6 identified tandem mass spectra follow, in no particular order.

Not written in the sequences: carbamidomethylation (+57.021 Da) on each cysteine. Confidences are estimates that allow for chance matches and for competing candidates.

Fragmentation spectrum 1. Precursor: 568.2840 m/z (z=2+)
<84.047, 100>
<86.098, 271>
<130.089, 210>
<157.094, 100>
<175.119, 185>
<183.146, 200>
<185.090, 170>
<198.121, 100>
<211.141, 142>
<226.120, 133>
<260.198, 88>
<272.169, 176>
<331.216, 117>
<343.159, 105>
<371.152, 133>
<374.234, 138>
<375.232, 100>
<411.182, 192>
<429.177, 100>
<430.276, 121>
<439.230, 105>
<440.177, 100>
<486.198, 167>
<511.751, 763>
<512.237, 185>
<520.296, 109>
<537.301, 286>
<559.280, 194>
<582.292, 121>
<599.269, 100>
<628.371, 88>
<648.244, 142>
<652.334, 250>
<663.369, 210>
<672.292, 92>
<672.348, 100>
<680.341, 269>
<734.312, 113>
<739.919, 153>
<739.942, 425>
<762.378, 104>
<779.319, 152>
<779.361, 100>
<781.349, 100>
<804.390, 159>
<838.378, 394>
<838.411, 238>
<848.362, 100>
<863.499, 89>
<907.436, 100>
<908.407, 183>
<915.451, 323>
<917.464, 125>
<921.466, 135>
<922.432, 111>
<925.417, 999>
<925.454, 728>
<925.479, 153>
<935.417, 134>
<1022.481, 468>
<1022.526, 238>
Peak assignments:
86.098	imm. L/I
130.089	y1-NH3
183.146	a2
185.090	PS internal
211.141	b2
260.198	y2
374.234	y3
411.182	y7-NH3^2
511.751	y9^2
537.301	y4
559.280	precursor-H2O^2
599.269	b6
652.334	y5
838.378	y7
908.407	y8-NH3
925.417	y8
1022.481	y9
Putative IDs:
1) LPSGEDYNLK (confidence 99%)

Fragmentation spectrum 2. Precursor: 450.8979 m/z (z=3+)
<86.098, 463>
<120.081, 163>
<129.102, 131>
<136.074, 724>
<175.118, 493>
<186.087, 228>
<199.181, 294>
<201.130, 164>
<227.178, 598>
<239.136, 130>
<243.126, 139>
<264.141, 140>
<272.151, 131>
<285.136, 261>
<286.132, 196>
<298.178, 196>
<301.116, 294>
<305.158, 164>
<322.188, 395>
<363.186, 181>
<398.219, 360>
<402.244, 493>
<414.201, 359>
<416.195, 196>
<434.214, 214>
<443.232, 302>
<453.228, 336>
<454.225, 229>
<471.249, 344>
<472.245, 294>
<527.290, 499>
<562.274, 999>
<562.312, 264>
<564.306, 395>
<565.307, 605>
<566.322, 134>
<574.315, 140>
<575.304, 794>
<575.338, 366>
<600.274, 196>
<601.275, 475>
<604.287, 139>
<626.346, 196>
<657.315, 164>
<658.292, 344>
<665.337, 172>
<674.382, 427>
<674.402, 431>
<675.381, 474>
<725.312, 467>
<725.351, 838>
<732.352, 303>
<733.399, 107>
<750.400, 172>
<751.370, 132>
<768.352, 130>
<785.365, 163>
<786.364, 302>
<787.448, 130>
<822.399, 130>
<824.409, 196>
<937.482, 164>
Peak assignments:
86.098	imm. L/I
136.074	imm. Y
175.118	y1
301.116	b3
402.244	y3
414.201	b4
527.290	b5
562.274	y4
626.346	b6
725.351	y5
824.409	y6
937.482	y7
Putative IDs:
1) DGQILVYCLNR (confidence 99%)

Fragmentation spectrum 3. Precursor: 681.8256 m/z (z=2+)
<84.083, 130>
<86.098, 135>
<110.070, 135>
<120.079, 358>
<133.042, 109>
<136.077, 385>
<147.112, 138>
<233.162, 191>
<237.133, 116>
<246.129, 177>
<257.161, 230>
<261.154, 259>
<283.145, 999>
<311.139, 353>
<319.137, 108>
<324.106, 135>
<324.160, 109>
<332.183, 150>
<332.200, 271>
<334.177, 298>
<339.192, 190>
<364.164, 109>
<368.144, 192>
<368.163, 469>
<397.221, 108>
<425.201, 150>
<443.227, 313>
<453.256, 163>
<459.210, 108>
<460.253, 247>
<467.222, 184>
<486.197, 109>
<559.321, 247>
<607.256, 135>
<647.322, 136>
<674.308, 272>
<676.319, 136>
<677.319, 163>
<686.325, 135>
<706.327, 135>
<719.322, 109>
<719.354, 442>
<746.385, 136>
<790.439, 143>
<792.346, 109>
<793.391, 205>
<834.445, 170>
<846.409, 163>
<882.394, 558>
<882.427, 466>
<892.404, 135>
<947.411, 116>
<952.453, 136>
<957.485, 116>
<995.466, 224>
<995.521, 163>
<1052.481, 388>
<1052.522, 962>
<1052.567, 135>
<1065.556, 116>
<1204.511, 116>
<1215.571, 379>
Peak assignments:
86.098	imm. L/I
120.079	imm. F
133.042	imm. C(cam)
136.077	imm. Y
147.112	y1
261.154	y3
283.145	a2
311.139	b2
334.177	YGL internal
368.163	b3
443.227	y5-NH3
460.253	y5
559.321	y6
719.354	y7
882.427	y8
1052.522	y10
1215.571	y11
Putative IDs:
1) FYGLYCVQAGGK (confidence 99%)

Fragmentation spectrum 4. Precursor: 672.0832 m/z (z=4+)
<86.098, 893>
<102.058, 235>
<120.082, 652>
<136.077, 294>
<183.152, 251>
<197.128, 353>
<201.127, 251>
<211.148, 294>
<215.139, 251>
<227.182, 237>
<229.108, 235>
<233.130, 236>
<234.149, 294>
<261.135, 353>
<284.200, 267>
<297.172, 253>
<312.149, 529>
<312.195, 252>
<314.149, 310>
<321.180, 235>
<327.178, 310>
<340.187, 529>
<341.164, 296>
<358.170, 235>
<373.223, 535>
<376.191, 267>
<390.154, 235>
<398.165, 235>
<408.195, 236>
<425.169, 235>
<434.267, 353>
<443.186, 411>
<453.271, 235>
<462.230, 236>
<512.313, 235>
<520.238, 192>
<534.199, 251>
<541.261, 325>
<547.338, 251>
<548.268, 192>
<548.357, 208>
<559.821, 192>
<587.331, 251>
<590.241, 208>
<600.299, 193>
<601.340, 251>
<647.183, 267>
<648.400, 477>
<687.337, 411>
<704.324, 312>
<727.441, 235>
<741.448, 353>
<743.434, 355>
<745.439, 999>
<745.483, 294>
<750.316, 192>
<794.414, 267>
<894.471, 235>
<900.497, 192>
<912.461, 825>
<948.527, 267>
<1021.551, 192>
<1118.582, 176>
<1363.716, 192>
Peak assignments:
86.098	imm. L/I
120.082	imm. F
234.149	y2
312.195	PTL internal
321.180	y3
340.187	PIE internal
373.223	y7^2
434.267	y4
443.186	b4-H2O
453.271	PIEI internal
512.313	PTLIS internal
547.338	y5
590.241	b5-H2O
648.400	y6
727.441	y7-H2O
745.439	y7
1021.551	y9
1118.582	y10-H2O
Putative IDs:
1) ETETFSDSSPIEIIDEFPTLISSK (confidence 90%)

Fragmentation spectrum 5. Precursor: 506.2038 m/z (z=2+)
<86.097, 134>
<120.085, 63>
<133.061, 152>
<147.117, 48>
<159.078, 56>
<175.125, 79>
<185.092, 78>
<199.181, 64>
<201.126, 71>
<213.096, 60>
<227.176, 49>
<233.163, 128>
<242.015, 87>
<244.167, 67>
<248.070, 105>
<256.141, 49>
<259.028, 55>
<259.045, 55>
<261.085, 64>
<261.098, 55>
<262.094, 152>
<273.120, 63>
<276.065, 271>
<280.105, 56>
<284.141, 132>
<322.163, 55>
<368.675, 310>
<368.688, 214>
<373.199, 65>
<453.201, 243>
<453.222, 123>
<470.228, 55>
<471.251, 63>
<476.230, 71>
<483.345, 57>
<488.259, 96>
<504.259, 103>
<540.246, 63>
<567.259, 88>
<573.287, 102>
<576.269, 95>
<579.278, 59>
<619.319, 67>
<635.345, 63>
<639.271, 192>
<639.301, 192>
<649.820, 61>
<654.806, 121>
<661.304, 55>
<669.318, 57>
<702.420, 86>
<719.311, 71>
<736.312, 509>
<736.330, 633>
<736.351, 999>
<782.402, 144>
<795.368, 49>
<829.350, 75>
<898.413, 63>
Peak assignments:
248.070	a2
273.120	y2-NH3
276.065	b2
368.675	y5^2
453.201	y3
639.301	y4
719.311	y5-NH3
736.351	y5
Putative IDs:
1) DCPWYDR (confidence 85%)

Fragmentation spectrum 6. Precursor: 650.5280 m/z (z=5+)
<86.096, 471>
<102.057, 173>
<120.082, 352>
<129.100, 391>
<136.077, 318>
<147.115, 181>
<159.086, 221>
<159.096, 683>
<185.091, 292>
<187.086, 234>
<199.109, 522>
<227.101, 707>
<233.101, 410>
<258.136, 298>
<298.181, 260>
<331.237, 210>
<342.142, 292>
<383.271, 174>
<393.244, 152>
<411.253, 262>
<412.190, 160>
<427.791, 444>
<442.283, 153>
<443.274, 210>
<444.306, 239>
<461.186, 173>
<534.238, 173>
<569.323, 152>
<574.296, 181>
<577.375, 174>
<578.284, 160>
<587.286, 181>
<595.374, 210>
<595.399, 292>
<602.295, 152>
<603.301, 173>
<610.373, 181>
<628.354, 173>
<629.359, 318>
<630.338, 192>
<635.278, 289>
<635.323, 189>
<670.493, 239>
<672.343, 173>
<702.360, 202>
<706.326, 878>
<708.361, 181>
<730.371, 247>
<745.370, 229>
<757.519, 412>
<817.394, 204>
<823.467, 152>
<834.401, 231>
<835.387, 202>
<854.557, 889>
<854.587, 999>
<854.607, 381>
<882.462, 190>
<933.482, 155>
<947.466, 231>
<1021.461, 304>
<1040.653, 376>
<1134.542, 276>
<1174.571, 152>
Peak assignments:
86.096	imm. L/I
120.082	imm. F
136.077	imm. Y
147.115	y1
534.238	y4
578.284	y10-H2O^2
587.286	y10^2
602.295	y25^5
635.278	y5
672.343	b5
706.326	y6
817.394	b6-H2O
835.387	b6
947.466	y8
1021.461	b8
1134.542	b9
Putative IDs:
1) IKWDEYGEIIKPEDFLVPELQATEEEK (confidence 90%)

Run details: In terms of species, the sample is from Homo sapiens. Tryptic peptides from 4 µg cell lysate, injected onto 2 m monolithic silica C18 capillary column (100 µm i.d.), 8 h gradient at 500 nL/min, TripleTOF 5600. Proteolytic enzyme: trypsin. Instrument = TripleTOF 5600.